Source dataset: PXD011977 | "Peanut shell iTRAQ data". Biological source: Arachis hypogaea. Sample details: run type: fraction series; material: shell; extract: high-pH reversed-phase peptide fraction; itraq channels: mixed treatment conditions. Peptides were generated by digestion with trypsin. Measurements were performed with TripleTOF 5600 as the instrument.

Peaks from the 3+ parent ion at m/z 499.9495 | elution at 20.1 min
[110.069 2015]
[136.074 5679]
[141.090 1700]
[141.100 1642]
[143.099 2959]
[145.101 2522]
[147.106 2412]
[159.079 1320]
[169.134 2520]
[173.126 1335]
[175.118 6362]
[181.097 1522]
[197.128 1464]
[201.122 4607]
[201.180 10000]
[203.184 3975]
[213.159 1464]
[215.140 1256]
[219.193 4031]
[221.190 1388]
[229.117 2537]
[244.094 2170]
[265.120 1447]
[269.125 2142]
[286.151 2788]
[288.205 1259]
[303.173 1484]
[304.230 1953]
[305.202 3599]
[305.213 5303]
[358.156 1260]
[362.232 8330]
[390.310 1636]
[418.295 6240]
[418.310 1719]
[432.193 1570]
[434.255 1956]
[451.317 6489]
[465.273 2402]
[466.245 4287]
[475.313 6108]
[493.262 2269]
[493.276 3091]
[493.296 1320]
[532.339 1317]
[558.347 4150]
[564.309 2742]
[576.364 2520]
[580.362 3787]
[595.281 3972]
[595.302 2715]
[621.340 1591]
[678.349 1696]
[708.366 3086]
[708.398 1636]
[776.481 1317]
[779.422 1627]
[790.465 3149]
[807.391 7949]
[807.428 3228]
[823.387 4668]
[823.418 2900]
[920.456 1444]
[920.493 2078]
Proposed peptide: [iTRAQ8plex]-LGTVDIEYQR
Match probability: 99%
Mods: an iTRAQ 8-plex tag on the N-terminus
Precursor error: +8.3 ppm
Explained intensity: 31%
Cleavages seen: 9 of 9
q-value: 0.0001
Neutral mass: 1496.827 Da
Peak identities:
175.118: y1
418.295: b1
475.313: b2
136.074: Imm-Y
305.213: whole tag
823.387: y6
466.245: y3
558.347: b3-H2O
595.281: y4
790.465: b5
708.366: y5
286.151: y2-NH3
576.364: b3
303.173: y2
Probably mixed in: [iTRAQ8plex]-GMAGGELVVTPVEK[iTRAQ8plex]/4 at m/z 499.54, with y1 451.317, b2 493.276, b3 564.309, y2 580.362, b5 678.349, y4 776.481, b6 807.391